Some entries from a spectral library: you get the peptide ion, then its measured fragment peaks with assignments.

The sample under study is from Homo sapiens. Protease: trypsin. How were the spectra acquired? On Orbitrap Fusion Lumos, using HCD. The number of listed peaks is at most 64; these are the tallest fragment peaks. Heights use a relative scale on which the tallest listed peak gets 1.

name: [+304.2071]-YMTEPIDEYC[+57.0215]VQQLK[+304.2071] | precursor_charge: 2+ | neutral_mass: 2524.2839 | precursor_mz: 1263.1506
# m/z	相対強度	帰属
178.406	0.85
178.413	0.24
230.170	0.26
233.180	0.11
305.214	0.32	whole tag
326.171	0.11	internal PID
388.288	0.09
440.283	0.27	a1
451.320	1.00	y1
455.213	0.09	internal EPID
468.278	0.83	b1
564.404	0.57	y2
571.323	0.06	a2
599.318	0.42	b2
675.436	0.13	y3-NH3
692.462	0.34	y3
700.366	0.36	b3
786.385	0.06
801.413	0.16	a4
803.497	0.15	y4-NH3
811.398	0.10	b4-H2O
820.521	0.40	y4
829.408	0.87	b4
919.590	0.13	y5
920.592	0.17
926.461	0.07	b5
927.464	0.09
1012.553	0.06
1039.544	0.10	b6
1040.548	0.18
1079.620	0.17	y6
1080.622	0.19	y6 M+1
1154.572	0.22	b7
1155.574	0.31
1242.682	0.09	y7
1243.686	0.12	y7 M+1
1244.688	0.13	y7 M+2
1255.646	0.17
1283.615	0.11	b8
1284.619	0.18
1285.619	0.20
1371.727	0.08	y8
1372.729	0.19
1373.729	0.19
1446.678	0.06	b9
1447.682	0.13
1448.682	0.13
1487.755	0.13
1488.757	0.16
1517.703	0.05
1580.717	0.06
1607.708	0.06
1608.712	0.16
1696.886	0.10	y11
1697.890	0.30
1698.892	0.43
1706.778	0.07
1707.783	0.11
1708.785	0.13
1827.934	0.07
1835.840	0.11
1928.985	0.06
1963.899	0.06
1964.896	0.10
ID confidence: near certain